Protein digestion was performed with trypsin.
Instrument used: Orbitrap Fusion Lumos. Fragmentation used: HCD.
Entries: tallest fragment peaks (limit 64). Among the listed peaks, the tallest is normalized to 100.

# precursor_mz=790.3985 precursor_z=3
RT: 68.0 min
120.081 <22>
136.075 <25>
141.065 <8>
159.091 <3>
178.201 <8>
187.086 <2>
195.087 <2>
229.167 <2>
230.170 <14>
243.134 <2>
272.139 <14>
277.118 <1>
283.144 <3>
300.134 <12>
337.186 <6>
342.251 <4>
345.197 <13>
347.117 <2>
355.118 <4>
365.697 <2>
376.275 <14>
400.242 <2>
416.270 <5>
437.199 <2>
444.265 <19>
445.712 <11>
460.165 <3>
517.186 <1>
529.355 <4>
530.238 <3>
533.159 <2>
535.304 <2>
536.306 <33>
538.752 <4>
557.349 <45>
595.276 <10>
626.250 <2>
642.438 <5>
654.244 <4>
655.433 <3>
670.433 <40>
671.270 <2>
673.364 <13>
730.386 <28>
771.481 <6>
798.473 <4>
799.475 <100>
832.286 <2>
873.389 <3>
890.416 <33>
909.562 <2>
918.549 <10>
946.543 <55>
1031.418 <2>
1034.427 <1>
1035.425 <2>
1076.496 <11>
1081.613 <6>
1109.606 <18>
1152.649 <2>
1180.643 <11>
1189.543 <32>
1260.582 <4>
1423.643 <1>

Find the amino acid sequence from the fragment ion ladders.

At charge 3+, a precursor m/z of 790.3985 gives a neutral mass of 2368.174 Da.

For the y series, read from the C-terminus and start from water plus a proton (19.018):
y1 376.275: +357.257 = K(+229.16)
y2 536.306: +160.031 = C(+57.02)
y3 673.364: +137.058 = H
y4 730.386: +57.022 = G
y5 890.416: +160.030 = C(+57.02)
y6 1076.496: +186.080 = W
y7 1189.543: +113.047 = P(+15.99)
y8 1260.582: +71.039 = A
y9 1423.643: +163.061 = Y
From: last y ion; to: whole peptide (MH+); difference: 945.54 = a stretch that the mass alone does not identify

b series | from N-terminus | start H+ (1.007):
b1 345.197: +344.190 = D with the terminal +229.16
b2 444.265: +99.068 = V
b3 557.349: +113.084 = L/I
b4 670.433: +113.084 = L/I
b5 799.475: +129.042 = E
b6 946.543: +147.068 = F
b7 1109.606: +163.063 = Y
b8 1180.643: +71.037 = A

The match is [TMT6plex]-DVLIEFYAP[Oxidation]WC[Carbamidomethyl]GHC[Carbamidomethyl]K[TMT6plex] (calculated mass 2368.175 Da). The mass differences alone cannot distinguish L from I.

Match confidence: 0.90
Matched peaks: 376.275 y1+, 536.306 y2+, 673.364 y3+, 337.186 y3++, 730.386 y4+, 365.697 y4++, 890.416 y5+, 445.712 y5++, 1076.496 y6+, 538.752 y6++, 1189.543 y7+, 595.276 y7++, 1260.582 y8+, 1423.643 y9+, 345.197 b1+, 444.265 b2+, 557.349 b3+, 670.433 b4+, 799.475 b5+, 946.543 b6+, 1109.606 b7+, 1180.643 b8+, 873.389 y5-NH3+, 437.199 y5-NH3++, 530.238 y6-NH3++, 416.270 a2+, 529.355 a3+, 642.438 a4+, 771.481 a5+, 918.549 a6+, 1081.613 a7+, 1152.649 a8+, 195.087 GH internal, 243.134 IE internal, 272.139 P[Oxidation]W-CO internal, 277.118 EF internal, 300.134 P[Oxidation]W internal, 347.117 WC[Carbamidomethyl] internal, 355.118 C[Carbamidomethyl]GH internal, 460.165 P[Oxidation]WC[Carbamidomethyl] internal, 517.186 P[Oxidation]WC[Carbamidomethyl]G internal, 654.244 P[Oxidation]WC[Carbamidomethyl]GH internal, 120.081 imm F, 136.075 imm Y, 159.091 imm W, 230.170 tag ion